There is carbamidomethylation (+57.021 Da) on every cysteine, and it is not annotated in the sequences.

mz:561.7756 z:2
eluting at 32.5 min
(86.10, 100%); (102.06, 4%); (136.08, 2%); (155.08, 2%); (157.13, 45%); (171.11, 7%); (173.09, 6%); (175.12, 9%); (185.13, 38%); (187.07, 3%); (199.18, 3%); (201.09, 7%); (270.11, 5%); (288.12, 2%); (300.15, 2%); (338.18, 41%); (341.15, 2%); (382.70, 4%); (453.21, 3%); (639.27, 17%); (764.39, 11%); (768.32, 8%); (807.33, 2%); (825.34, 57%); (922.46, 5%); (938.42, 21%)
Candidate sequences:
1) ALIGEGEDYR (0.99)
Modified residues: none; Error: +1.2 ppm; Backbone bonds with an ion: 7 of 9; Source protein: Small ribosomal subunit protein bS1 (rpsA, Q1D5U8); Location: 537-546; Species: Myxococcus xanthus
Annotation: y1 +R at 175.12, y2 +Y at 338.18, y3 +D at 453.21, y5 +GE at 639.27, y6 +E at 768.32, y7 +G at 825.34, y8 +I at 938.42, b2 +AL at 185.13, y7-H2O at 807.33, a2 at 157.13, int. IG at 171.11, int. GE at 187.07, int. IGE at 300.15, imm. L/I at 86.10, imm. E at 102.06, imm. Y at 136.08

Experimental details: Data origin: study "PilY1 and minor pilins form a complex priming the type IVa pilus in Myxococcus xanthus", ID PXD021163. Material from Myxococcus xanthus DK 1622 was analysed. The protease used was trypsin. Instrument | Q Exactive.